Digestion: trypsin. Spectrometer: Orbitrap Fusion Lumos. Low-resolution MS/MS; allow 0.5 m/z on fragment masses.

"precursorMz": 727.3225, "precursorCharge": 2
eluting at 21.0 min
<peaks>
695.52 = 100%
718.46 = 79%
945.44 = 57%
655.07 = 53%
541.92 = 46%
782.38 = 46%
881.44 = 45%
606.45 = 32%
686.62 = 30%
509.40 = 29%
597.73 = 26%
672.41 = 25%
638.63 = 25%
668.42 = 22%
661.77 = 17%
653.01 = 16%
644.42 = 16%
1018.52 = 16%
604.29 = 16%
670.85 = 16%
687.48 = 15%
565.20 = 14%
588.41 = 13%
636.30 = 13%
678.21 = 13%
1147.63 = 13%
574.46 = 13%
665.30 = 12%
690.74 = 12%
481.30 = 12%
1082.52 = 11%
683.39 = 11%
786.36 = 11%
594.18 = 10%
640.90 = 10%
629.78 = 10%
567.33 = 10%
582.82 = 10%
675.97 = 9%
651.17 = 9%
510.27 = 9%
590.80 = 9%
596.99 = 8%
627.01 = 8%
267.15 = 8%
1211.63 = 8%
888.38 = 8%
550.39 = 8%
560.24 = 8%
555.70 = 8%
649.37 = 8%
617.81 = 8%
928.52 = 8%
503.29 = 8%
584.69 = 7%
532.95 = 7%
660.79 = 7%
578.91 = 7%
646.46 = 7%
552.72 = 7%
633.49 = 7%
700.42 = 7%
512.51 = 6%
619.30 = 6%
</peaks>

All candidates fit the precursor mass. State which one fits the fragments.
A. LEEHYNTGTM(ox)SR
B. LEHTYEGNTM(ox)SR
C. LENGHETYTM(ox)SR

Chosen: A (LEEHYNTGTM(ox)SR). In terms of matched b and y ions, the counts are 13 for A, 7 for B and 5 for C.

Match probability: 0.99
Peak assignments:
481.30 a4
509.40 b4
532.95 y9-H2O²⁺
541.92 y9²⁺
550.39 y5-NH3
567.33 y5
596.99 b10²⁺
606.45 y10²⁺
644.42 a5
668.42 y6
670.85 y11²⁺
672.41 b5
718.46 precursor-H2O²⁺
782.38 y7
786.36 b6
928.52 y8-NH3
945.44 y8
1082.52 y9
1211.63 y10